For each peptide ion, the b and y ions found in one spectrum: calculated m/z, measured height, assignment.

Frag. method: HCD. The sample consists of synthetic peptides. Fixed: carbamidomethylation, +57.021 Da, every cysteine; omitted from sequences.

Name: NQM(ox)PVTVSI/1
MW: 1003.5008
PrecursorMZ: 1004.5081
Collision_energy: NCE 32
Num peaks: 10
219.13 11 y2
243.11 100 b2
390.14 94 b3
419.25 4 y4
487.20 4 b4
586.27 10 b5
615.37 29 y6
687.31 5 b6
762.41 3 y7
786.38 4 b7

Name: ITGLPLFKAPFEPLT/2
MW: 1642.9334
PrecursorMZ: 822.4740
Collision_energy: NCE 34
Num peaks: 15
120.07 5 y1
215.14 72 b2
233.15 19 y2
272.16 100 b3
330.20 91 y3
385.24 14 b4
459.24 5 y4
482.30 7 b5
703.37 16 y6
774.40 9 y7
902.50 9 y8
941.58 7 b9
1049.57 5 y9
1259.70 23 y11
1314.75 5 b12

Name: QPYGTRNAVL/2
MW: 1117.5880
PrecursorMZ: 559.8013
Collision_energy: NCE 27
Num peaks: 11
132.10 91 y1
231.17 40 y2
389.18 6 b3
447.25 9 y8++
494.25 37 b9++
495.77 26 y9++
572.35 20 y5
673.40 14 y6
730.42 49 y7
893.48 100 y8
990.54 6 y9

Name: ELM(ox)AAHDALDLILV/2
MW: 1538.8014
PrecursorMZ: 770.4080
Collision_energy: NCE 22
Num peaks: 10
231.17 33 y2
344.25 4 y3
542.24 25 b10++
598.78 100 b11++
655.33 81 b12++
711.87 20 b13++
968.45 3 b9
1083.48 12 b10
1196.56 31 b11
1309.65 26 b12

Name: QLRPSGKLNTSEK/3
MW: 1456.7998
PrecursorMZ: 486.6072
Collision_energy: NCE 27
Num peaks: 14
147.11 74 y1
346.18 26 y6++
363.19 21 y3
440.77 32 b8++
464.24 42 y4
497.79 16 b9++
530.79 26 y10++
578.28 100 y5
608.84 26 y11++
639.36 32 b6
656.35 63 b12++
665.38 53 y12++
691.36 89 y6
767.45 42 b7